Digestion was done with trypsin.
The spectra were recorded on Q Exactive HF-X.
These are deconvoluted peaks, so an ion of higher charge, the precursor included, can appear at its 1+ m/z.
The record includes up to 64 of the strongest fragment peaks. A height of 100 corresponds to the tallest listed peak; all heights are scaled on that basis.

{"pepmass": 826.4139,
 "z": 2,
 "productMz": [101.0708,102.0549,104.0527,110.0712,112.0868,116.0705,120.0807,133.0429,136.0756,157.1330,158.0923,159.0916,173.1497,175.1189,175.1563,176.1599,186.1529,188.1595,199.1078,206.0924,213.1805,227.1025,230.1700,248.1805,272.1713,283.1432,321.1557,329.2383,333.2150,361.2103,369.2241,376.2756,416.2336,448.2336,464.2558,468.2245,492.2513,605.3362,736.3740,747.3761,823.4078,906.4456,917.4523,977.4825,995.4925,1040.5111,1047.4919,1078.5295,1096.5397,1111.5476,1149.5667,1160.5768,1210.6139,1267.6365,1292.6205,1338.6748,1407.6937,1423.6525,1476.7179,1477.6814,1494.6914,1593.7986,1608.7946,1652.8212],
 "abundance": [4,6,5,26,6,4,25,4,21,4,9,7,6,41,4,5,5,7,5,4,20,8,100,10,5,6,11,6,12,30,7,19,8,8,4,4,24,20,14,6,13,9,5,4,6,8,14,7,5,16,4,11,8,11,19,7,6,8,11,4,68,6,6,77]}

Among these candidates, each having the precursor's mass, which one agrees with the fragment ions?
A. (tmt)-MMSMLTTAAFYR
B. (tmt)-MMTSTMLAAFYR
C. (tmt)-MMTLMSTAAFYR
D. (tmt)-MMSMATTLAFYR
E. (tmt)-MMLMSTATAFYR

(tmt)-MMLMSTATAFYR, choice E. Matched b and y ion counts: 7 for A, 6 for B, 6 for C, 6 for D and 10 for E.

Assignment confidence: confident, 99%
Fragment assignments: 230.17 is tag ion | 175.12 is y1+ | 361.21 is b1+ | 120.08 is Imm-F | 492.25 is b2+ | 136.08 is Imm-Y | 605.34 is b3+ | 736.37 is b4+ | 1047.49 is y9+ | 823.41 is b5+ | 333.22 is a1+ | 321.16 is y2-NH3+ | 1160.58 is y10+ | 158.09 is y1-NH3+ | 906.45 is b6-H2O+ | 1078.53 is b8-H2O+ | 995.49 is b7+ | 112.09 is Imm-R-NH3 | 1096.54 is b8+ | 104.05 is Imm-M | 468.22 is y3-NH3+ | 464.26 is a2+ | 1149.57 is b9-H2O+ | 977.48 is b7-H2O+